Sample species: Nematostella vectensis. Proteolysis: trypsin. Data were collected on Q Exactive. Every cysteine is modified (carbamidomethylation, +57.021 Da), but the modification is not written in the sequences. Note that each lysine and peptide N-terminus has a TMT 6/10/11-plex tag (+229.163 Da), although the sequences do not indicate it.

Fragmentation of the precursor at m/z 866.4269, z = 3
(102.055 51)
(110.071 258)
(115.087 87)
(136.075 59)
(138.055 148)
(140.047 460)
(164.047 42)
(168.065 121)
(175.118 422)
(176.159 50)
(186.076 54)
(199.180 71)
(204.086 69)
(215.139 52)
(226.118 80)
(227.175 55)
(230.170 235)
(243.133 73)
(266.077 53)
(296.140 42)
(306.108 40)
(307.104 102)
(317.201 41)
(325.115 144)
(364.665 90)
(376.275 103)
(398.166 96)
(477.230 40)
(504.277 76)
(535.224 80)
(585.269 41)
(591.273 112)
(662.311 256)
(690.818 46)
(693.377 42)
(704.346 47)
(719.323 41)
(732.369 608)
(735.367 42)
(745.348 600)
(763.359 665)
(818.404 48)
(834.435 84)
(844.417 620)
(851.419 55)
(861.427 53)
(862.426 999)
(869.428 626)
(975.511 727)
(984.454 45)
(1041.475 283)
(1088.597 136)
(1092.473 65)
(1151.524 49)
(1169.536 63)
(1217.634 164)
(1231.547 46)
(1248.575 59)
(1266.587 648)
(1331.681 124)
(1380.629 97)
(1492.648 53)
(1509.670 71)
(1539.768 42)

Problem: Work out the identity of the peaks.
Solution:
862.43: b6
975.51: b7
763.36: b5
1266.59: y11
869.43: y7
844.42: b6-18
732.37: y6
745.35: b5-18
175.12: y1
1041.48: y9
110.07: immonium H
662.31: b4
230.17: intact tag
1217.63: b9
1088.60: b8
1331.68: b10
591.27: b3
1380.63: y12
398.17: int. PQGD
834.44: a6
535.22: int. PQGDH
226.12: int. PQ
504.28: y4
243.13: int. LE
199.18: int. LL-28
1509.67: y13
1169.54: y10
1248.58: y11-18
227.18: int. LL
851.42: y7-18
1492.65: y13-17
215.14: int. TL
102.06: immonium E
1151.52: y10-18
690.82: y12(2+)
984.45: y8
1539.77: b12-17
735.37: a5
585.27: y10(2+)
317.20: b1
477.23: b2

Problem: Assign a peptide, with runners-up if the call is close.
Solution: SCNATVLLENPQGDHPMTLDR
ID confidence: confident, 99%
Not ruled out: none

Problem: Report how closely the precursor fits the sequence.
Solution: Error in ppm: +0.5 (calculated m/z 866.4265).

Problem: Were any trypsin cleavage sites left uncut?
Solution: No, none.

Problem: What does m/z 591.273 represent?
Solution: The peak at m/z 591.273 comes from b3, that is, the first 3 residues (SCN), charge 1+.